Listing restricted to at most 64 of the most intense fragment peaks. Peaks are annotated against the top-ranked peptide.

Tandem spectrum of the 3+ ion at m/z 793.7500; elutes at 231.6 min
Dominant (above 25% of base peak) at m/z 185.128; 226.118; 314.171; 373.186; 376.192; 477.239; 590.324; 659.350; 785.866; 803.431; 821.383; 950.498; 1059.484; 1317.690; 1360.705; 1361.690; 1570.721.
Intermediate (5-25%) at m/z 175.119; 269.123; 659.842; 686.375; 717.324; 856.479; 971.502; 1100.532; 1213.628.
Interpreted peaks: 175.119 y1 | 185.128 b2 | 269.123 PNG internal | 314.171 b3 | 376.192 y4 | 477.239 y5 | 590.324 b5 | 659.350 y13^2 | 803.431 y8 | 950.498 y9 | 1317.690 y13
Leading candidate: LAEIYTEAGLPNGVFNVLTGSGR with an M+1 precursor (good)
Modified residues: none
Formula: C106H168N28O34
Calculated mass: 2377.2278 Da
Observed mass: 2378.228 Da (M+1 peak)
Residues the ladder does not order: L1-A2, I4-Y5, T6-L10, P11-V14, N16-L18, G20-G22

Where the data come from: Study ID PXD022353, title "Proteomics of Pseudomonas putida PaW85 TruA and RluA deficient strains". Taxonomy: Pseudomonas putida KT2440. The protease here was trypsin. Mass spectrometer: LTQ Orbitrap XL.